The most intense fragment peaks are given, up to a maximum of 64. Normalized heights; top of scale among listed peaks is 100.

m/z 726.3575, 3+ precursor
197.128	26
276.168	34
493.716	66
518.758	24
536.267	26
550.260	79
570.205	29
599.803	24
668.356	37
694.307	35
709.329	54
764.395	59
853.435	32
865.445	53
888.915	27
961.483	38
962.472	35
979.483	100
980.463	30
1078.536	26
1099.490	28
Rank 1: VKTHEM(+15.99)EDLVNTFENQVK, high
Mods: oxidation on M6
Precursor mass error: +1.7 ppm
Bonds covered: 5 of 17
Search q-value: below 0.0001
Protein match: Glycerol-3-phosphate dehydrogenase [NAD(P)+] (gpsA, A0ABM5LY45)
Neutral mass: 2176.051 Da
Stretches of unproven order: V1-D8, F13-K18
Fragment matches: 979.483 = y(8), 550.260 = b(9)^2, 493.716 = b(8)^2, 764.395 = y(6), 865.445 = y(7), 961.483 = y(8)-H2O, 962.472 = y(8)-NH3, 1099.490 = b(9), 1078.536 = y(9), 599.803 = b(10)^2

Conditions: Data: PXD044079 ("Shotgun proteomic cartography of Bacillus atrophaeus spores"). The sample material stems from Bacillus atrophaeus ATCC 9372. Recorded for this sample: strain: ATCC 9372; material: spores; extract: SDS-PAGE single band, trypsin digest. Cleaved with trypsin. The mass spectrometer used for acquisition was Q Exactive HF.